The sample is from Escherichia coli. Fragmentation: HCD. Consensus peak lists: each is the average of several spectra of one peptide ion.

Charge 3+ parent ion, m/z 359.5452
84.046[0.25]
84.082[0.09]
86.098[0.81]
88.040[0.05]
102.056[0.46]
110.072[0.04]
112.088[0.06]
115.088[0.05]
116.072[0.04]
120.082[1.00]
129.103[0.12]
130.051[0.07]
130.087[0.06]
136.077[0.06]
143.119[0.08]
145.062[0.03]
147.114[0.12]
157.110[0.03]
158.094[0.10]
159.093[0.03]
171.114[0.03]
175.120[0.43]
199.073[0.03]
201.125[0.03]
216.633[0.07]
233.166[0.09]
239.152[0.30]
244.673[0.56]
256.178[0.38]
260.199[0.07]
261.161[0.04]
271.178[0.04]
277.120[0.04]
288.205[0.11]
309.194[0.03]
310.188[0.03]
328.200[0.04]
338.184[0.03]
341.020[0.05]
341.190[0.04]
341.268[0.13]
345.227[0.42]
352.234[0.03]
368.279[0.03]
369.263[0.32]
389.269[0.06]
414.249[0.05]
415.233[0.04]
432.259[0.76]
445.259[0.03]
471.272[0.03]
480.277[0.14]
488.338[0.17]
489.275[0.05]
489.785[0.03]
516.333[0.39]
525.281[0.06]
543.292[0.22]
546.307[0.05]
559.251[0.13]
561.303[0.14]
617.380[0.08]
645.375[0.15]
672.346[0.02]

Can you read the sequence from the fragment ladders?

Taking the precursor at m/z 359.5452 with its charge of 3+, we get a neutral mass of 1075.614 Da.

y ladder (C-terminus first), start = water + proton (19.018):
y1 175.120: +156.102 = R
y2 288.205: +113.085 = L/I
y3 345.227: +57.022 = G
y4 432.259: +87.032 = S
y5 561.303: +129.044 = E
From the end of the y ladder to the whole peptide (MH+): 515.32 = an unread stretch

b ions in order from the N-terminus, measured from a proton (1.007):
b2 256.178: +255.171 = possibly R + V
b3 369.263: +113.085 = L/I
b4 516.333: +147.070 = F
b5 645.375: +129.042 = E

Partial sequence: [255.171]LFESGLR. Any L could be I.

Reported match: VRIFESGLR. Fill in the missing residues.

- VR: calculated 255.170, observed 255.171
The peptide's calculated mass is 1075.614 Da.

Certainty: 0.99
Interpreted peaks:
b2-NH3 2+	120.082
imm(L/I)	86.098
y4	432.259
imm(E)	102.056
y1	175.120
y3	345.227
b4	516.333
b2	256.178
b3	369.263
b2-NH3	239.152
imm(E-H2O)	84.046
y5-H2O	543.292
a4	488.338
b5	645.375
y8-H2O 2+	480.277
y5	561.303
a3	341.268
y2	288.205
y1-NH3	158.094
internal-IF-CO	233.166
a5	617.380
internal-GL-CO	143.119
y4 2+	216.633
imm(R-NH3)	112.088
internal-RIFE	546.307
y4-H2O	414.249
y4-NH3	415.233
y2-NH3	271.178
internal-IF	261.161
y3-NH3	328.200
internal-FE	277.120
b3-NH3	352.234
internal-GL	171.114
internal-SG	145.062
y1-H2O	157.110